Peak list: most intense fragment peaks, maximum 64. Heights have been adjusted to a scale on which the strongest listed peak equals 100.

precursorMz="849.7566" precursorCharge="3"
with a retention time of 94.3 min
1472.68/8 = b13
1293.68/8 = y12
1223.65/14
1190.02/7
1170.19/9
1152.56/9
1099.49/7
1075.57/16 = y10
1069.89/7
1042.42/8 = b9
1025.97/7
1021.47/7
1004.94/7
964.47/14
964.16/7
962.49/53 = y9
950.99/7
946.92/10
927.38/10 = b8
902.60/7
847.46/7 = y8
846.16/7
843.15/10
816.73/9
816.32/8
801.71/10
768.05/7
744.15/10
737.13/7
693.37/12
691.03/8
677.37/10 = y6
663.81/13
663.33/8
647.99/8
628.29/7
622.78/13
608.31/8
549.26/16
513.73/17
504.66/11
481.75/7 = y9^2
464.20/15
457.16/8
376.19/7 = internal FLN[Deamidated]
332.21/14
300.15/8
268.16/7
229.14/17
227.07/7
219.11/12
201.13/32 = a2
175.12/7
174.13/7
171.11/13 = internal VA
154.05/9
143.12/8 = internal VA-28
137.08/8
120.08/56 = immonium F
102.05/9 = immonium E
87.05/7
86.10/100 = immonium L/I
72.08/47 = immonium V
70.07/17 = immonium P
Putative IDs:
- DLPDEDIEDIVAFLN[Deamidated]GLTGQFPK | medium, 75%

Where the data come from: The material is from Methylotuvimicrobium alcaliphilum 20Z. Sample conditions: material: cells; medium: Pi medium with methane. Digested with trypsin. MS instrument: 6550 iFunnel Q-TOF LC/MS.